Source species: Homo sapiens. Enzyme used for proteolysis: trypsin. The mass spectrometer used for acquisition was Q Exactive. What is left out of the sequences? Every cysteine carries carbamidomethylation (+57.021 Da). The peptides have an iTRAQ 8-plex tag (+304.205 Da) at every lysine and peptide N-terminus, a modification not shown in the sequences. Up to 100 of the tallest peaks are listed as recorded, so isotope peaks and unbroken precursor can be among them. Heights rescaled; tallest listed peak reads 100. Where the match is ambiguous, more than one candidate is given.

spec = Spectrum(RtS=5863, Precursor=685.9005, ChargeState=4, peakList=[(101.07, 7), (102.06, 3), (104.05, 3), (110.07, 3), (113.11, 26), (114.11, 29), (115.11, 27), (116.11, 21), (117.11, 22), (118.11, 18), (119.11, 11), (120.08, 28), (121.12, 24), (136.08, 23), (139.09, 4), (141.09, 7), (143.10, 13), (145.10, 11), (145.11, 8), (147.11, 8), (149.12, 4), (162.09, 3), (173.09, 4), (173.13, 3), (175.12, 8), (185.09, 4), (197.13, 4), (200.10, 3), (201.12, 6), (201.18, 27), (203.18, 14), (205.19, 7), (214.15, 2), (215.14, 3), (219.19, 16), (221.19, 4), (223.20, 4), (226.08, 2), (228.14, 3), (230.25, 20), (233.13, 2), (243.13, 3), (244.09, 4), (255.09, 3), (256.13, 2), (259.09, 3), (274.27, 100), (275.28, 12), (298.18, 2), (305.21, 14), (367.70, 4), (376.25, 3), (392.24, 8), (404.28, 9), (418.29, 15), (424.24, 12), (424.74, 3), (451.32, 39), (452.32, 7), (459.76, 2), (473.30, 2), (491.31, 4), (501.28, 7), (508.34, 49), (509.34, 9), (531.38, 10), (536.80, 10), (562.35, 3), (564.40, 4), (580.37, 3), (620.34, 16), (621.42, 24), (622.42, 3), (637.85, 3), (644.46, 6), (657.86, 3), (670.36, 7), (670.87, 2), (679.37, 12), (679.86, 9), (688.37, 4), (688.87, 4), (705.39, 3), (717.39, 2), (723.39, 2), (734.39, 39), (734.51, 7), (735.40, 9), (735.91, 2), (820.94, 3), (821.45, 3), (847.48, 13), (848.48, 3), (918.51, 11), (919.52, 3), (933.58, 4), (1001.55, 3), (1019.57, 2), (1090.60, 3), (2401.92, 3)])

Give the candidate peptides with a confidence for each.
SVENLATATTTLTSLAQLLGK (confidence 0.99)

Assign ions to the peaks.
451.32 y1, 508.34 y2, 621.42 y3, 734.51 y4, 392.24 b1, 491.31 b2, 734.39 b4, 847.48 b5, 918.51 b6, 1019.57 b7, 1090.60 b8, 473.30 b2-H2O, 1001.55 b7-H2O, 101.07 imm(Q), 102.06 imm(E), 305.21 tag ion, 113.11 reporter ion, 114.11 reporter ion, 115.11 reporter ion, 116.11 reporter ion, 117.11 reporter ion, 118.11 reporter ion, 119.11 reporter ion, 121.12 reporter ion, 452.32 y1 13C, 509.34 y2 13C, 622.42 y3 13C, 735.40 b4 13C, 919.52 b6 13C

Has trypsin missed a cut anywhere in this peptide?
Missed sites: 0.